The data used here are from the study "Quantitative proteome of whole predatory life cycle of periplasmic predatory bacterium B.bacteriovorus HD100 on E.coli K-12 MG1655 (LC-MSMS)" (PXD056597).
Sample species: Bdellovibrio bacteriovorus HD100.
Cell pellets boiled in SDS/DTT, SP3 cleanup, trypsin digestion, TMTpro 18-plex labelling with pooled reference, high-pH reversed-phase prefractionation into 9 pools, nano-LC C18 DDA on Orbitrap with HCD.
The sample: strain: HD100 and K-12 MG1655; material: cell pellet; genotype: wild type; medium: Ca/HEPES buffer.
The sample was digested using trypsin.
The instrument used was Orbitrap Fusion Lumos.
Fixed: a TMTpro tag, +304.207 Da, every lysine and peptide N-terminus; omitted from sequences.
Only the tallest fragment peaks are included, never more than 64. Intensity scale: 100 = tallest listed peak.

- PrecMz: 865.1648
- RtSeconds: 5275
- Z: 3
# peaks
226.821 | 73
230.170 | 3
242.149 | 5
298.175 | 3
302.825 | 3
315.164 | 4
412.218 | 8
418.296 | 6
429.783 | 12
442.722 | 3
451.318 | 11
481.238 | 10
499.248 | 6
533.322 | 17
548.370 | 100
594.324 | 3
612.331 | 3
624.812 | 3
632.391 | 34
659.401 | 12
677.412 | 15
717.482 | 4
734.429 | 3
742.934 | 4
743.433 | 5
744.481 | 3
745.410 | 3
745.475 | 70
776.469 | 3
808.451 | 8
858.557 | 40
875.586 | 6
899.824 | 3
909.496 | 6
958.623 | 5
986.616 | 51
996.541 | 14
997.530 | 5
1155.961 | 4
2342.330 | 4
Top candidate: IDVIIQPSLNSLSTMEPK
Chance of being right: 0.99
Modified residues: only the fixed ones
Elemental formula: C103[13C]14H199N23[15N]4O35S
Monoisotopic mass: 2592.4694 Da
Intensity explained: 71%
Cleavages seen: 11 of 17
Protein match: Putative hemagglutinin/hemolysin-related protein (Bd0209, Q6MR86)
Protein positions: 70-87
Protein's organism: Bdellovibrio bacteriovorus
Precursor neutral mass: 2592.473 Da
Residues the ladder does not order: P7-S13
Fragment annotation: 242.149 is int. IQ, 298.175 is int. PSL, 315.164 is int. SLN, 412.218 is int. PSLN, 418.296 is b1, 451.318 is y1, 499.248 is int. PSLNS, 533.322 is b2, 548.370 is y2, 612.331 is int. PSLNSL, 632.391 is b3, 659.401 is y3-H2O, 677.412 is y3, 717.482 is a4, 745.475 is b4, 808.451 is y4, 858.557 is b5, 909.496 is y5, 958.623 is a6, 986.616 is b6